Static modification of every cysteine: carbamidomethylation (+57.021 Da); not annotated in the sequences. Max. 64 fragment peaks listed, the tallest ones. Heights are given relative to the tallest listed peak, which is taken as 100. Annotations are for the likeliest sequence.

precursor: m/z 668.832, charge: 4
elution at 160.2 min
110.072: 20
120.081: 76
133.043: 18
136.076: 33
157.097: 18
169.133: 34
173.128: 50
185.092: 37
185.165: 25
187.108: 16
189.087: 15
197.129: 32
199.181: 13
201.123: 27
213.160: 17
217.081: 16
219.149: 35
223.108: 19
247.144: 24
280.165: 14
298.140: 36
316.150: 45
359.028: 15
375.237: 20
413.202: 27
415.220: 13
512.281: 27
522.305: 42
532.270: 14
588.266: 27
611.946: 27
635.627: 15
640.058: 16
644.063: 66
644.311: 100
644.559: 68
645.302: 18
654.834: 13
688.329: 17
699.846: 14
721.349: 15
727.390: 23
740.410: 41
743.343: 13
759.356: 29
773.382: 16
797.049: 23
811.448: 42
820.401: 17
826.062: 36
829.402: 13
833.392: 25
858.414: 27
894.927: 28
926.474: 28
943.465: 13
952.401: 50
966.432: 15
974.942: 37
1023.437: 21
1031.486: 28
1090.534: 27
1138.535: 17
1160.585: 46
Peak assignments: 375.237 y3, 522.305 y4, 740.410 y6, 811.448 y7, 926.474 y8, 532.270 y9^2+, 1160.585 y10, 699.846 y12^2+, 773.382 y13^2+, 894.927 y15^2+, 974.942 y16^2+, 1031.486 y17^2+, 1138.535 y19^2+, 759.356 y19^3+, 797.049 y20^3+, 826.062 y21^3+, 858.414 y22^3+, 644.063 y22^4+, 197.129 b2, 833.392 b22^3+, 966.432 y16-17^2+, 169.133 a2, 157.097 internal PS-28, 173.128 internal SI-28, 185.092 internal PS, 185.165 internal VL-28, 201.123 internal SI, 213.160 internal VL, 298.140 internal SID-18, 316.150 internal SID, 413.202 internal PSID, 415.220 internal SIDV, 110.072 Imm-H, 120.081 Imm-F, 133.043 Imm-C(cam), 644.311 y22^4+ isotope, 644.559 y22^4+ 2nd isotope
Best hit: VPSIDVLCNEFHTPHDAAFFLSR
How sure: 0.99
Other contenders: n/a
Molecular formula: C121H178N32O35S
Neutral mass: 2671.299 Da

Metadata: Taxonomy: Homo sapiens. Proteins were digested with trypsin. Spectra were acquired by HCD fragmentation.